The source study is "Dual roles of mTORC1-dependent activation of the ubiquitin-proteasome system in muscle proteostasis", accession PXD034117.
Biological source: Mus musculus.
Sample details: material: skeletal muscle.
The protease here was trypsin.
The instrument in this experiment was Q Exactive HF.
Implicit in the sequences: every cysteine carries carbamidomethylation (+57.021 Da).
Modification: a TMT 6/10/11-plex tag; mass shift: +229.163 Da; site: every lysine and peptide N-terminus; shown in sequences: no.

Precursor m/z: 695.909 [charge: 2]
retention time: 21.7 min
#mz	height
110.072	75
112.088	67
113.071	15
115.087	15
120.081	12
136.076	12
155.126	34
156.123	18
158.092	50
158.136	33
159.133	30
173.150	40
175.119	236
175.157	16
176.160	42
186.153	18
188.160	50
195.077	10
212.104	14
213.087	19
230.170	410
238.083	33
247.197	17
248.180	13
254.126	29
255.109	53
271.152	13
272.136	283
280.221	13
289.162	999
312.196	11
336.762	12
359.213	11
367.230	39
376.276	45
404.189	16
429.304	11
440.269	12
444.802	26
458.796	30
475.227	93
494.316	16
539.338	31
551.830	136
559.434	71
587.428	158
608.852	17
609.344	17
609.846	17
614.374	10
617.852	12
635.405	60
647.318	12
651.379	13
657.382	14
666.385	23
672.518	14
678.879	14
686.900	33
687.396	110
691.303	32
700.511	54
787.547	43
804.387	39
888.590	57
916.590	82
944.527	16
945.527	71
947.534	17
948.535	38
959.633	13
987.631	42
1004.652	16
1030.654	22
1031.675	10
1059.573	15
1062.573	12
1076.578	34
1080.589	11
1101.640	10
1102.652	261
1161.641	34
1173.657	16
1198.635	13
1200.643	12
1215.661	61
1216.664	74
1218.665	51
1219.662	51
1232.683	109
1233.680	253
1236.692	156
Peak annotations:
m/z 112.088: R-NH3 immonium
m/z 158.092: y1-NH3
m/z 175.119: y1
m/z 230.170: intact tag
m/z 271.152: y2-H2O
m/z 272.136: y2-NH3
m/z 289.162: y2
m/z 404.189: y3
m/z 458.796: b4++
m/z 475.227: y4
m/z 494.316: b5++
m/z 551.830: b6++
m/z 559.434: a1
m/z 587.428: b1
m/z 608.852: b7++
m/z 672.518: a2
m/z 686.900: parent-H2O++
m/z 687.396: parent-NH3++
m/z 691.303: y6
m/z 700.511: b2
m/z 787.547: b3
m/z 804.387: y7
m/z 888.590: a4
m/z 916.590: b4
m/z 959.633: a5
m/z 987.631: b5
m/z 1102.652: b6
Ranked matches:
#1 KLSEADNR	almost certain, 99%
PTMs: only the fixed ones
Backbone bonds with an ion: 7 of 7
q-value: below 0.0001
Protein match: Translocon-associated protein subunit gamma (Ssr3, Q9DCF9)
Observed mass: 1389.803 Da
Residues the ladder does not order: none